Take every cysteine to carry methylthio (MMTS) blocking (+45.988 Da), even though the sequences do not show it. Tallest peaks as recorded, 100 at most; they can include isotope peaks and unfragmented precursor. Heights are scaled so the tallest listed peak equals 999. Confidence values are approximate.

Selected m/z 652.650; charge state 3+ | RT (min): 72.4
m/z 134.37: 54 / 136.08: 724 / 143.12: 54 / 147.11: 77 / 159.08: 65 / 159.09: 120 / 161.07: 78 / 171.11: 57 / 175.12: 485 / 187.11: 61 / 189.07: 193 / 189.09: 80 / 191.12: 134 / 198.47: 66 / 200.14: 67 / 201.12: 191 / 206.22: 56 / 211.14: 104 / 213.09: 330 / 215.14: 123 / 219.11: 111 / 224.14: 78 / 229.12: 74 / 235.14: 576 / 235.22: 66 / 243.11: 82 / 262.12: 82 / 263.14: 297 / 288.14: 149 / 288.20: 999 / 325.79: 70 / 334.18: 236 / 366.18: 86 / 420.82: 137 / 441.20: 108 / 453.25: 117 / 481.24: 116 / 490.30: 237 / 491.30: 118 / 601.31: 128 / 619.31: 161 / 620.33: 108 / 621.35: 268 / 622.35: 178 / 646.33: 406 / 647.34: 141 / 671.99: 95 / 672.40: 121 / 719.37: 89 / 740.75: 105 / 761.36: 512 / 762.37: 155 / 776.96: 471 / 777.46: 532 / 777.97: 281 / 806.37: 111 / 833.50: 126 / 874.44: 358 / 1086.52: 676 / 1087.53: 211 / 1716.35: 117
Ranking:
1. YVAFFNQPDIDGWDIR [0.99]
Formula: C92H126N22O26
Share of listed intensity explained: 58%
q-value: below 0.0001
Observed mass: 1954.928 Da
Peak assignments:
| m/z | ion |
|---|---|
| 288.20 | y_2 |
| 136.08 | imm(Y) |
| 1086.52 | y_9 |
| 235.14 | a_2 |
| 761.36 | y_6 |
| 175.12 | y_1 |
| 646.33 | y_5 |
| 874.44 | y_7 |
| 213.09 | internal PD |
| 263.14 | b_2 |
| 334.18 | b_3 |
| 1087.53 | y_9 isotope |
| 201.12 | internal DI-CO |
| 647.34 | y_5 isotope |
| 191.12 | internal AF-CO |
| 159.09 | imm(W) |
| 453.25 | a_4 |
| 481.24 | b_4 |
| 219.11 | internal AF |
| 441.20 | internal PDID |
| 262.12 | internal FN |
| 229.12 | internal DI |
| 171.11 | internal VA |
| 143.12 | internal VA-CO |

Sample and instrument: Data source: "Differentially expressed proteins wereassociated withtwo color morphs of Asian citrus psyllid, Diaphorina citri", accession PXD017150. Organism(s): Diaphorina citri. Digestion enzyme: trypsin. Mass spectrometer used: Q Exactive.